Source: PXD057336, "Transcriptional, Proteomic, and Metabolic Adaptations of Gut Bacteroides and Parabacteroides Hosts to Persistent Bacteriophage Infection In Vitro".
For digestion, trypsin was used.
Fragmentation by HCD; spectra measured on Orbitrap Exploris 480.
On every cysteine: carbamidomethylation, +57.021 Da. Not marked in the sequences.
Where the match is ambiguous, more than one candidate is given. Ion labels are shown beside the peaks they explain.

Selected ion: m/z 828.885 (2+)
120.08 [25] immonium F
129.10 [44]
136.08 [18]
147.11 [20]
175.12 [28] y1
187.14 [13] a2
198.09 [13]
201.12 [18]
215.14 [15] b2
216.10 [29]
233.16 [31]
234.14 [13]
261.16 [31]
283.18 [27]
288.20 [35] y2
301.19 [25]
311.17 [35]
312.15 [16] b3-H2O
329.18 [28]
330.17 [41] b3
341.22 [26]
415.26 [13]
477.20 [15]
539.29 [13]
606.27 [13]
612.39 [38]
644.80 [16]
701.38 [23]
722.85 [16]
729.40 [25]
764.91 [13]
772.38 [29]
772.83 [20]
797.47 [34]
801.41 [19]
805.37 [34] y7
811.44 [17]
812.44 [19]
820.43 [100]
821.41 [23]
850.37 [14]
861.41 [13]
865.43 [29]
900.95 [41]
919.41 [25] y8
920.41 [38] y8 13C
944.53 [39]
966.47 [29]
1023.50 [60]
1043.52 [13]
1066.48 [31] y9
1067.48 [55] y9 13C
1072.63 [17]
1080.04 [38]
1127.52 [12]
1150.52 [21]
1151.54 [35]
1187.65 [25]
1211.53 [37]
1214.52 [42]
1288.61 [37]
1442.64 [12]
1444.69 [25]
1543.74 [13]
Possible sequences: {"ITDIM[+15.9949]FNGTDEDLR selected as M+1": "90%"}
PTMs: oxidation on M5
Formula: C69H110N18O27S
Theoretical neutral mass: 1654.7509 Da
Share of listed intensity explained: 21%
Observed mass: 1655.755 Da (M+1 peak)
Residues the ladder does not order: I1-T2, I4-M5, G8-D12
Probable second peptide in the scan: AGSIINMASVVGVHGNAGQANYAASK/3 at m/z 829.75, with y1 147.11, b3 216.10, y2 234.14, b4 329.18, y12 1151.54, y13 1288.61, y15 1444.69